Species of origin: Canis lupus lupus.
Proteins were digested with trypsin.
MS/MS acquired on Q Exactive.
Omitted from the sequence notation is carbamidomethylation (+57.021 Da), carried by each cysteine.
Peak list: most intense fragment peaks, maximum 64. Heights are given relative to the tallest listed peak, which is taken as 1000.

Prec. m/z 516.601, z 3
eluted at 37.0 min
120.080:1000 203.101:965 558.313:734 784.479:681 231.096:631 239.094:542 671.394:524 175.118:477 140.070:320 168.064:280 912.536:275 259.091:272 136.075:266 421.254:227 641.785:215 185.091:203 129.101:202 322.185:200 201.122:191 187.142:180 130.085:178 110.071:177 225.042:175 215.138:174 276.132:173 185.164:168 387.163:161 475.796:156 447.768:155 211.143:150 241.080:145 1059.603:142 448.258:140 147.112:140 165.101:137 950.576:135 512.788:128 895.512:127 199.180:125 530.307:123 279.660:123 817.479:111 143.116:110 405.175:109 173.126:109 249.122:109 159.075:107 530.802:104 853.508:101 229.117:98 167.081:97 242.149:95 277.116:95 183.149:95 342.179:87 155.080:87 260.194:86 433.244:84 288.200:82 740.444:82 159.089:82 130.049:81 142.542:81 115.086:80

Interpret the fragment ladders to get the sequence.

The precursor, m/z 516.601 with charge state 3+, has neutral mass 1546.781 Da.

y ions: C-terminus first, starting mass water plus a proton (19.018):
y1 175.118: +156.100 = R
y2 322.185: +147.067 = F
y3 421.254: +99.069 = V
y4 558.313: +137.059 = H
y5 671.394: +113.081 = L/I
y6 784.479: +113.085 = L/I
y7 912.536: +128.057 = Q
y8 1059.603: +147.067 = F
Remaining mass between the last y ion and MH+: 488.19 = a gap (residues unknown)

These steps get as far as <gap 488.19>FQLLHVFR, leaving the gaps open. Each L may be isoleucine.

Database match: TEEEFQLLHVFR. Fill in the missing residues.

Gap 488.19 -> TEEE (488.175)
Calculated mass 1546.778 Da; observed 1546.781 Da.

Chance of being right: 99%
Ions assigned: y1 = 175.118 | y2 = 322.185 | y3 = 421.254 | y4 = 558.313 | y4 2+ = 279.660 | y5 = 671.394 | y6 = 784.479 | y7 = 912.536 | y8 = 1059.603 | y8 2+ = 530.307 | b2 = 231.096 | y7-NH3 = 895.512 | y7-NH3 2+ = 448.258 | a2 = 203.101 | internal-EE-H2O = 241.080 | internal-QL = 242.149 | internal-EF-CO = 249.122 | internal-EE = 259.091 | internal-FQ = 276.132 | internal-EF = 277.116 | internal-EFQ-H2O = 387.163 | internal-EFQ = 405.175 | immonium H = 110.071 | immonium F = 120.080